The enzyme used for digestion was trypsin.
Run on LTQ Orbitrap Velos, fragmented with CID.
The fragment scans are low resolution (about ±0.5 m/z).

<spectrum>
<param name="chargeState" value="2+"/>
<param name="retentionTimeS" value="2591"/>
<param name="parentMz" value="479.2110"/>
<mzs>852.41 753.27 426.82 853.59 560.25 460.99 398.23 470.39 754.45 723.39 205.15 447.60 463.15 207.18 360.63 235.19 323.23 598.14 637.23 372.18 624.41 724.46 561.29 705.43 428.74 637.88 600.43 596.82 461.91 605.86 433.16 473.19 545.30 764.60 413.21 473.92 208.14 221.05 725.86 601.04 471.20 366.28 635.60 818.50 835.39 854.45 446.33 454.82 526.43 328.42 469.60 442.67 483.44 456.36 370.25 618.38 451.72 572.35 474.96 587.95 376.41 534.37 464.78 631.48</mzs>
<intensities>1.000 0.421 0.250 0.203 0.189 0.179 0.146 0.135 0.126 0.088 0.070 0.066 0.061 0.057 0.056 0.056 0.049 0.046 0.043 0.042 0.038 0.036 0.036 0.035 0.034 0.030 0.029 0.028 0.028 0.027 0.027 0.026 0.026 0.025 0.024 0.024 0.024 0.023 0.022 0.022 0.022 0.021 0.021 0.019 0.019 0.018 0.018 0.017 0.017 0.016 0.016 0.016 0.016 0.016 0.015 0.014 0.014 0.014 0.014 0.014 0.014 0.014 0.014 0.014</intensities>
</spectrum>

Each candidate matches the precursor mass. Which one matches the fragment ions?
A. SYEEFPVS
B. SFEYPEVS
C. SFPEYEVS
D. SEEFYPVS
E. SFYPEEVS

SFYPEEVS (E).

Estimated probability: 0.99
Interpreted peaks: {"205.15": "y2", "207.18": "a2", "235.19": "b2", "398.23": "b3", "463.15": "y4", "470.39": "precursor-H2O++", "560.25": "y5", "561.29": "y5 isotope", "624.41": "b5", "705.43": "y6-H2O", "723.39": "y6", "724.46": "y6 isotope", "753.27": "b6", "754.45": "b6 isotope", "852.41": "b7", "853.59": "b7 isotope"}